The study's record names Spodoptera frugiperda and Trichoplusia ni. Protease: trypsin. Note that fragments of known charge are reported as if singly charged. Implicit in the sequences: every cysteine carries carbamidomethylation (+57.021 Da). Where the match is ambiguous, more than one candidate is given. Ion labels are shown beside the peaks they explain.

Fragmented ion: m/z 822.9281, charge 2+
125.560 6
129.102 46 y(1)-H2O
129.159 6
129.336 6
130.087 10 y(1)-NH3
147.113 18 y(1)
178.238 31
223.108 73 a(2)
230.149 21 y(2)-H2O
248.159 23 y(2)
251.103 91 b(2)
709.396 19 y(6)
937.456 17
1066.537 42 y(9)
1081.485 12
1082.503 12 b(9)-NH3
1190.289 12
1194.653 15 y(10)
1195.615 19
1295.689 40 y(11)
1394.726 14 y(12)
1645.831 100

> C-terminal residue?
Lysine, symbol K.

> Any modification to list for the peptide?
No, there is none to report.

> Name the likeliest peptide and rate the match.
SYVTKDELYANLTK
Match probability: 99%
Other candidates: none

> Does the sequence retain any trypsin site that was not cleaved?
Cleavage was missed after K5, for a total of 1.

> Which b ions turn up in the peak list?
b2.

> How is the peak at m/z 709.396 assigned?
m/z 709.396 corresponds to y(6), i.e. the last 6 residues (YANLTK), charge 1+.

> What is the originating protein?
Spectrin alpha chain isoform X1 (LOC118262349, A0A9R0DVP7, Spodoptera frugiperda), residues 2398 to 2411; it is shared, with other genes numbering 1.